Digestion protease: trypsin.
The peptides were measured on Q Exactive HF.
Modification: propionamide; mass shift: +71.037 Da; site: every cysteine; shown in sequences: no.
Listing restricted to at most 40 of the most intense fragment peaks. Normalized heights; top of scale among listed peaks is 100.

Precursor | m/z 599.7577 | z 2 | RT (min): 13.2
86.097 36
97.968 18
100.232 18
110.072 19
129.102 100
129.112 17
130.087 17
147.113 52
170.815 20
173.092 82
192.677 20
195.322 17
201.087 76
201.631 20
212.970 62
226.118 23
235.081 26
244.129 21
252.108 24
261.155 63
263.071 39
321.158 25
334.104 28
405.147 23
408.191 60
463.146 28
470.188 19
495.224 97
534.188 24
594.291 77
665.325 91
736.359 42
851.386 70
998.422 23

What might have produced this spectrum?
1. AEM(+15.99)DAAVSSCK - 99%

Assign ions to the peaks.
129.102  y1-H2O
495.224  y4
665.325  y6
173.092  a2
594.291  y5
201.087  b2
851.386  y8
408.191  y3
147.113  y1
736.359  y7
263.071  internal-M(+15.99)D
334.104  internal-M(+15.99)DA
463.146  b4
321.158  y2
534.188  b5
998.422  y9
470.188  b5-CH4SO
130.087  y1-NH3

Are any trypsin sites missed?
It has none.